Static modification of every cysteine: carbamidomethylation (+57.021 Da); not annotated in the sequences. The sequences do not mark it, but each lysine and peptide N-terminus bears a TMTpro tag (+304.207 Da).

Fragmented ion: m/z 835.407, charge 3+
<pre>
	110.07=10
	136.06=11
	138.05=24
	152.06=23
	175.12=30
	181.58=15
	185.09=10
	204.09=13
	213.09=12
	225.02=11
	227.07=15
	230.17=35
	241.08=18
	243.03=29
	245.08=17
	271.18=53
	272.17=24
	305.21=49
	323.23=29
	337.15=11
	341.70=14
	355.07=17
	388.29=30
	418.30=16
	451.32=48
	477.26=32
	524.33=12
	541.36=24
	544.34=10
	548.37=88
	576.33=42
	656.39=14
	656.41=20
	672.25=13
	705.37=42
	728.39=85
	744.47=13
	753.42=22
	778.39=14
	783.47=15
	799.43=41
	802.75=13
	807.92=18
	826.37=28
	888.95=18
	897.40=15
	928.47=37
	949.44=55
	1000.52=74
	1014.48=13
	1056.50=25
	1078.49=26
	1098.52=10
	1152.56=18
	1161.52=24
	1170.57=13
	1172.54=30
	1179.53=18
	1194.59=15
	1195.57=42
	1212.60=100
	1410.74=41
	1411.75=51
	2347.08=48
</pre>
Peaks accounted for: 175.12 = y1; 271.18 = y4++; 272.17 = y2; 305.21 = tag ion; 477.26 = b2; 524.33 = y4-NH3; 541.36 = y4; 576.33 = b3; 656.39 = y5; 672.25 = int PDSEQD; 705.37 = b4; 778.39 = y13++; 949.44 = b6; 1000.52 = y8; 1014.48 = y17++; 1078.49 = b7; 1098.52 = y9-NH3; 1161.52 = b8-H2O; 1179.53 = b8; 1194.59 = y10-H2O; 1195.57 = y10-NH3; 1212.60 = y10
Sequence: GDVEEDETIPDSEQDIRPR
Assignment confidence: high, 99%
Modified residues: only the fixed ones
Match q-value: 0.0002
Protein match: Transportin-1 (Tnpo1, Q8BFY9)
Protein positions: 328-346
Organism: Mus musculus
Precursor neutral mass: 2503.199 Da

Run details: Species sampled: Mus musculus. Sample details: material: chondrocytes; extract: phosphopeptide enriched (Fe-NTA); fraction: 09. Proteins were proteolysed with trypsin. The peptides were measured on Orbitrap Fusion Lumos.